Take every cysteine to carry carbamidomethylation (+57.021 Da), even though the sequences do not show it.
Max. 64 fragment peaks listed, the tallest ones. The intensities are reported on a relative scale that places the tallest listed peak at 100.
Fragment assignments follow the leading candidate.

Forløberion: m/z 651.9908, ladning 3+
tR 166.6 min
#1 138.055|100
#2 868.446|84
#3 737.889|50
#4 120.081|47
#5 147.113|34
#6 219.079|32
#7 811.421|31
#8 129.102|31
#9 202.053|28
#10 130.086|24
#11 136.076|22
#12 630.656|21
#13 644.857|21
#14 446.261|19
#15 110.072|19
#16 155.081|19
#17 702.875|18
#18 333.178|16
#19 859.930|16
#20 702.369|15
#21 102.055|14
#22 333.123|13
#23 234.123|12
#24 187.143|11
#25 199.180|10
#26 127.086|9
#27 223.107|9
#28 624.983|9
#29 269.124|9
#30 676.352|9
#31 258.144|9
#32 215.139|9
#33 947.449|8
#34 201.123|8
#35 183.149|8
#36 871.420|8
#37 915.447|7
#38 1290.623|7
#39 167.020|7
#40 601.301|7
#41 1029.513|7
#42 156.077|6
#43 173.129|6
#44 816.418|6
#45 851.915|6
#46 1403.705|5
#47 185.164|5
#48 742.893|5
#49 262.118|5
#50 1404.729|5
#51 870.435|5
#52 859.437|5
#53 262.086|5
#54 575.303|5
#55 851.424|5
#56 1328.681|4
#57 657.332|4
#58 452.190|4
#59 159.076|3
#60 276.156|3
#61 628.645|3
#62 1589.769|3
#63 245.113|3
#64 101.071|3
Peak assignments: 147.113: y1 +K; 276.156: y2 +E; 333.178: y3 +G; 446.261: y4 +L; 575.303: y5 +E; 676.352: y6 +T; 644.857: y11 2+; 702.369: y12 2+ +D; 737.889: y13 2+ +A; 811.421: y14 2+ +F; 868.446: y15 2+ +N; 219.079: b2 +AM[+15.9949]; 333.123: b3 +N; 129.102: y1-H2O; 130.086: y1-NH3; 258.144: y2-H2O; 859.437: y15-H2O 2+; 859.930: y15-NH3 2+; 155.081: b2-CH4SO; 269.124: b3-CH4SO; 630.656: parent-CH4SO 3+; 187.143: int(TI-CO); 215.139: int(TI); 234.123: int(NF-CO); 262.086: int(M[+15.9949]N); 262.118: int(NF); 102.055: immonium E; 120.081: immonium F; 702.875: y12 2+ iso1
Rank 1: AM[+15.9949]NFADIERTITELGEK, 0.99
Formula: C83H136N22O30S
Calculated monoisotopic mass: 1952.9513 Da
Error: -0.4 ppm
Source protein: Dihydrolipoyllysine-residue succinyltransferase component of 2-oxoglutarate dehydrogenase complex, mitochondrial (DLST, P36957)
Protein positions: 337-353
Taxon: Homo sapiens
Measured neutral mass: 1952.951 Da
Order not fixed by the main ion series: A1-M2, I7-I11

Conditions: The sample was obtained from Homo sapiens. Peptides were fragmented with HCD.